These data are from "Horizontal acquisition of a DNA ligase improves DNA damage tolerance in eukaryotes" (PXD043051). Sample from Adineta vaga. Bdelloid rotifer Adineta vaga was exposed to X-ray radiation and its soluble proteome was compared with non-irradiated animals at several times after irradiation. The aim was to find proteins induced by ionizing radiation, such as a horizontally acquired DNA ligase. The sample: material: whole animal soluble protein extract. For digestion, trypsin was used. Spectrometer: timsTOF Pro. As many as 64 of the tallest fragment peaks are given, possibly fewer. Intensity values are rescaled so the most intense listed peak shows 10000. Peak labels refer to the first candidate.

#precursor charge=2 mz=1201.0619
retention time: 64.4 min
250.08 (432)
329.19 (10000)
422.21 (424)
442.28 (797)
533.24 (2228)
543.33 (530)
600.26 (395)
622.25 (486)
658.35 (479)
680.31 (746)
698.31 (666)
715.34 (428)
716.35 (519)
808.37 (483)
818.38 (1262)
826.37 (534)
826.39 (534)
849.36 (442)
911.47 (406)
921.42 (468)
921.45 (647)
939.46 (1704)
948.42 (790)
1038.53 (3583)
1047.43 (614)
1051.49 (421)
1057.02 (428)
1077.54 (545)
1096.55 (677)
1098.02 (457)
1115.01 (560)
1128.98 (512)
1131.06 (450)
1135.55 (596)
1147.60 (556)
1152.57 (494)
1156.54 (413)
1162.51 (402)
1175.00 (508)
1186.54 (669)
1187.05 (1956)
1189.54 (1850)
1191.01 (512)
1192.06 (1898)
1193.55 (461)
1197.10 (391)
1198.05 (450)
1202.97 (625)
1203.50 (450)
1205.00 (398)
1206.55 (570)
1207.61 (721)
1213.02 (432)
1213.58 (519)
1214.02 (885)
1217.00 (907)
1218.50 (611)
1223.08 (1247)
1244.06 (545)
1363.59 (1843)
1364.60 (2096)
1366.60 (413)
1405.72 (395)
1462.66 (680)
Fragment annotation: y3 329.19 | y4 442.28 | y5 543.33 | y6 658.35 | y7 818.38 | y10 1162.51 | y13 1363.59 | y14 1462.66 | y20++ 1115.01 | b6 698.31 | b7 826.37 | b8 939.46 | b9 1038.53 | b11 1152.57 | b5-H2O 533.24 | b6-H2O 680.31 | b7-H2O 808.37 | b8-H2O 921.45 | b10-H2O 1077.54 | b11-NH3 1135.55 | a8 911.47 | p-H2O++ 1192.06 | y13 iso1 1364.60
Sequence: TAQSYFQLVGGSASE[Carbamidomethyl]C[Carbamidomethyl]DTIPGR
Assignment confidence: 70%
Close rivals: none found